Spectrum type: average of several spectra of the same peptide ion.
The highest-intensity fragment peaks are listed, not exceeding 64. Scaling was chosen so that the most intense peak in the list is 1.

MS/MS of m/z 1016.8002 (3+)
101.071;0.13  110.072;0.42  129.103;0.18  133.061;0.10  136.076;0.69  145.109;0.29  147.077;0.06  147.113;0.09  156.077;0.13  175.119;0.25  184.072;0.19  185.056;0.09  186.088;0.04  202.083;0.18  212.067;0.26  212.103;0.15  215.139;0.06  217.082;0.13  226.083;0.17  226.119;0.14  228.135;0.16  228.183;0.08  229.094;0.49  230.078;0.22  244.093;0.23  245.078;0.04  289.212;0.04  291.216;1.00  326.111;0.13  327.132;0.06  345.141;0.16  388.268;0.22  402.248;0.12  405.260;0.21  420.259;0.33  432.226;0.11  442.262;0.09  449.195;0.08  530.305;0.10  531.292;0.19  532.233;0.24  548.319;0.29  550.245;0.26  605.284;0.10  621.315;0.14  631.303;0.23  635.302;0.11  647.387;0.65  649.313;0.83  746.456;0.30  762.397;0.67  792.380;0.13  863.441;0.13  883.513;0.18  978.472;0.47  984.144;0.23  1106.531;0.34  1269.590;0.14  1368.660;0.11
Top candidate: (+144.10)-C(+57.02)GSTVITDQYVSGQDNS(+79.97)EHVVQEK(+144.10) (low, 60%); alternatively (+144.10)-C(+57.02)GSTVITDQYVS(+79.97)GQDNSEHVVQEK(+144.10) (very low, 35%)
Source protein: DNA/RNA-binding protein ALBA1 (ALBA1, Q8IAX8)
Peak labels (best match): 101.07: Imm-Q, 110.07: Imm-H, 136.08: Imm-Y, 145.11: whole tag, 186.09: int. GQ, 202.08: int. DN-28, 215.14: int. IT, 217.08: int. TD, 228.14: int. VQ, 230.08: int. DN, 244.09: int. DQ, 291.22: y(1), 327.13: int. TDQ-18, 345.14: int. TDQ, 402.25: y(2)-18, 420.26: y(2), 442.26: y(6)^2, 449.20: b(3), 530.31: y(3)-18, 531.29: y(3)-17, 532.23: b(4)-18, 548.32: y(3), 550.25: b(4), 621.32: a(5), 631.30: b(5)-18, 647.39: y(4), 649.31: b(5), 746.46: y(5), 762.40: b(6), 863.44: b(7), 883.51: y(6), 978.47: b(8), 984.14: precursor-98^3, 1106.53: b(9), 1269.59: b(10), 1368.66: b(11)

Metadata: Species of origin: Plasmodium falciparum. Frag. method: HCD.